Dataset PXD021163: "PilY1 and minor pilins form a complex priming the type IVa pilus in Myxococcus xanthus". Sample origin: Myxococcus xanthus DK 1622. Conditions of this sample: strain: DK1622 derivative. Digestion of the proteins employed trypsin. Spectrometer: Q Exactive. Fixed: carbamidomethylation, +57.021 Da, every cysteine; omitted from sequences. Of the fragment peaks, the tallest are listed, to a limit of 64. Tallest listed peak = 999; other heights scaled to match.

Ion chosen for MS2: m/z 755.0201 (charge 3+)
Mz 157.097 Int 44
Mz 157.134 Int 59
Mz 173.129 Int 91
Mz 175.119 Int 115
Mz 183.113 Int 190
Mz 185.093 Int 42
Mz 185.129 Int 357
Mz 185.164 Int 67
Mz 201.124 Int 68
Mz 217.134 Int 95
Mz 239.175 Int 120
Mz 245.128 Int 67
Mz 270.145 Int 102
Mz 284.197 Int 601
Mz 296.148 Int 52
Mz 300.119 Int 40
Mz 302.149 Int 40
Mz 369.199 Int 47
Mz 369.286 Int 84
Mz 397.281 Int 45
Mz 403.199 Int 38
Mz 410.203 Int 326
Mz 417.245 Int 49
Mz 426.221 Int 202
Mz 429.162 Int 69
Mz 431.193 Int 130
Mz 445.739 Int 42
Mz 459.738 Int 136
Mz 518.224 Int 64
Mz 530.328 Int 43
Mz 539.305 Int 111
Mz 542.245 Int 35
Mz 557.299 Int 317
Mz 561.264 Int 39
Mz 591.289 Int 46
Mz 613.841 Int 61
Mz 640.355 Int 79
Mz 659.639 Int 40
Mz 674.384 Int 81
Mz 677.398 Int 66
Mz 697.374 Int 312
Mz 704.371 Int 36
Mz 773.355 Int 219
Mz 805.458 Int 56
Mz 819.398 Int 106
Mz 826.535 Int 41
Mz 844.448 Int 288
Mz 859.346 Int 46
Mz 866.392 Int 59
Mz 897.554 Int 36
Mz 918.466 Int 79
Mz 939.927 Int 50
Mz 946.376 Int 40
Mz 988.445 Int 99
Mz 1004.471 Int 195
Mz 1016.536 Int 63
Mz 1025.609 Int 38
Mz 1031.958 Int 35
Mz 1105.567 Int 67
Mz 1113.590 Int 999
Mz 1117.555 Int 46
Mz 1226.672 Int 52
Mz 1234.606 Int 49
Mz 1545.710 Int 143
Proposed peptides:
1. VTSPFGEPSDELCFGTLGGHR (prob. 99%)
Formula: C98H147N27O33S; Precursor error: +0.4 ppm; Matched intensity: 37%; Bonds covered: 14 of 20; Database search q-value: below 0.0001; Protein's organism: Myxococcus xanthus; Observed mass: 2262.038 Da; Stretches of unproven order: V1-T2, G6-E7, P8-E11, G19-H20
Peak identities:
y1: 175.12
y3: 369.20
y4: 426.22
y5: 539.31
y6: 640.36
y7: 697.37
y8: 844.45
y9: 1004.47
y10: 1117.56
y14: 1545.71
y14²⁺: 773.36
y16²⁺: 866.39
y17²⁺: 939.93
y18²⁺: 988.45
y19²⁺: 1031.96
b2: 201.12
b2-H2O: 183.11
b3-H2O: 270.15
a2: 173.13
internal PSD: 300.12
internal PFG: 302.15
internal EPSD: 429.16
internal PFGE: 431.19
internal PSDEL: 542.25
Likely interfering peptide: IAVIPGDGIGIEVTR [z=2] - b2 185.13, b3 284.20, b4 397.28, y6 674.38, y10 1016.54, y11 1113.59, y12 1226.67